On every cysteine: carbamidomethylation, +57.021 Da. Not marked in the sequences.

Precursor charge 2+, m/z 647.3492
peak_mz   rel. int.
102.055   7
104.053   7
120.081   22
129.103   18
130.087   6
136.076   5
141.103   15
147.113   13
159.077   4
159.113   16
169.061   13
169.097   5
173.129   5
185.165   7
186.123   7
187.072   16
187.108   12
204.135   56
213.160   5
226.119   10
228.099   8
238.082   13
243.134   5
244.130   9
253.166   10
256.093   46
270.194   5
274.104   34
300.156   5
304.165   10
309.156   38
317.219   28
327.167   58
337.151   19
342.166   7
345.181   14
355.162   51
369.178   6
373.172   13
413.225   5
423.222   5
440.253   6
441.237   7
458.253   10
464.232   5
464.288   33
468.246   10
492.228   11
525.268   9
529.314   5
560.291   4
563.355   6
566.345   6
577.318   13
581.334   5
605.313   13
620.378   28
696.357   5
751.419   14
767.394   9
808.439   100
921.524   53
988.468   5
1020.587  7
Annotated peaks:
mz,ion
102.055,a1
104.053,imm M
120.081,imm F
129.103,y1-H2O
130.087,y1-NH3
147.113,y1
159.077,a2
169.061,b2-H2O
185.165,internal-VL-CO
186.123,y2-H2O
187.072,b2
187.108,y2-NH3
204.135,y2
213.160,internal-VL
226.119,internal-GSV-H2O
244.130,internal-GSV
256.093,b3-H2O
274.104,b3
304.165,internal-GVF
317.219,y3
355.162,b4-H2O
373.172,b4
464.288,y4
468.246,b5-H2O
525.268,b6-H2O
563.355,y5
620.378,y6
751.419,y7
808.439,y8
921.524,y9
1020.587,y10
Proposed sequence: EGSVLGMGVFIGK (very strong, 99%)
Modifications: none; Elemental formula: C58H96N14O17S; Calculated mass: 1292.6799 Da; Cleavages seen: 11 of 12; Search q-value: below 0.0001; Protein match: 2,3,4,5-tetrahydropyridine-2,6-dicarboxylate N-succinyltransferase (dapD, A1B507); Protein positions: 201-213; Precursor neutral mass: 1292.684 Da; Residues whose order the peaks leave open: E1-G2

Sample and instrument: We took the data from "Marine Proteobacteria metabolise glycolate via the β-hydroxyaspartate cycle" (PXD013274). The sample was obtained from Paracoccus denitrificans PD1222. The proteins had been digested by trypsin. Mass spectrometer used: Q Exactive.